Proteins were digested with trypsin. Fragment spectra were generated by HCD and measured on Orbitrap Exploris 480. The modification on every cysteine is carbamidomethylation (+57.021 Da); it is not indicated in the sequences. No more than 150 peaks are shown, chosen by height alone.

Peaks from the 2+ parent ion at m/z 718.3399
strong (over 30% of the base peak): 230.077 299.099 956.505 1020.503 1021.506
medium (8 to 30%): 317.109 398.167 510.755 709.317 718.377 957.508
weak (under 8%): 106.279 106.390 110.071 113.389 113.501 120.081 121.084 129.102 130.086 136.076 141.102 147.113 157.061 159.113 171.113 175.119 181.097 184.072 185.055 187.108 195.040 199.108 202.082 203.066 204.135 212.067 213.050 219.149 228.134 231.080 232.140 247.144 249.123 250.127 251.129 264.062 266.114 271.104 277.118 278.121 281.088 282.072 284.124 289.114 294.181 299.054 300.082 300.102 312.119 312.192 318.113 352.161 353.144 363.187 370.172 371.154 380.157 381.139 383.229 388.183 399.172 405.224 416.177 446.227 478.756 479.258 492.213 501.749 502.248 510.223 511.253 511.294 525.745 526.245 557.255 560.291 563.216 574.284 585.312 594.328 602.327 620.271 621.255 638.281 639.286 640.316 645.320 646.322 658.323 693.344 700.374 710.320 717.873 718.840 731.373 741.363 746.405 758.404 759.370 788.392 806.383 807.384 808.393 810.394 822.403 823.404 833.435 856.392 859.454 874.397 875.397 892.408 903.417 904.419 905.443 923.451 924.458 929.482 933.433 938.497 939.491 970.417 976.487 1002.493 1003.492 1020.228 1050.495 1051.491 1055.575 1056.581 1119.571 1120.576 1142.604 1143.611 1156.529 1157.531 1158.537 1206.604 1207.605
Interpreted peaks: {"147.113": "y_1", "363.187": "y_3", "510.223": "y_4", "638.281": "y_5", "709.317": "y_6", "822.403": "y_7", "923.451": "y_8", "1020.503": "y_9", "510.755": "y_9^2", "1119.571": "y_10", "560.291": "y_10^2", "1206.604": "y_11", "230.077": "b_2", "317.109": "b_3", "416.177": "b_4", "129.102": "y_1-H2O", "130.086": "y_1-NH3", "446.227": "y_4-CH4SO", "492.213": "y_4-H2O", "574.284": "y_5-CH4SO", "620.271": "y_5-H2O", "621.255": "y_5-NH3", "645.320": "y_6-CH4SO", "758.404": "y_7-CH4SO", "859.454": "y_8-CH4SO", "905.443": "y_8-H2O", "956.505": "y_9-CH4SO", "1002.493": "y_9-H2O", "478.756": "y_9-CH4SO^2", "501.749": "y_9-H2O^2", "1055.575": "y_10-CH4SO", "1142.604": "y_11-CH4SO", "212.067": "b_2-H2O", "213.050": "b_2-NH3", "299.099": "b_3-H2O", "300.082": "b_3-NH3", "398.167": "b_4-H2O", "1156.529": "b_11-H2O", "202.082": "a_2", "289.114": "a_3", "388.183": "a_4", "159.113": "SV-CO internal", "171.113": "PT-CO internal", "181.097": "PT-H2O internal", "185.055": "DS-H2O internal", "187.108": "SV internal", "199.108": "PT internal", "203.066": "DS internal", "294.181": "PTL-H2O internal", "312.192": "PTL internal", "383.229": "PTLA internal", "658.323": "PTLAQM(+15.99) internal", "231.080": "b_2 13C", "300.102": "b_3-H2O 13C", "318.113": "b_3 13C", "399.172": "b_4-H2O 13C", "479.258": "y_9-CH4SO^2 13C", "502.248": "y_9-H2O^2 13C", "511.253": "y_9^2 13C", "639.286": "y_5 13C", "646.322": "y_6-CH4SO 13C", "710.320": "y_6 13C", "823.404": "y_7 13C", "924.458": "y_8 13C", "957.508": "y_9-CH4SO 13C", "1003.492": "y_9-H2O 13C", "1021.506": "y_9 13C", "1056.581": "y_10-CH4SO 13C", "1120.576": "y_10 13C", "1143.611": "y_11-CH4SO 13C", "1207.605": "y_11 13C"}
Top hit: NDSVPTLAQM(+15.99)TDK
Confidence: 99%
PTMs: oxidation on M10
Chemical formula: C58H98N16O24S
Explained intensity: 81%
Cleavages seen: 10 of 12
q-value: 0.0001
Measured neutral mass: 1434.665 Da
Residues whose order the peaks leave open: N1-D2, T11-D12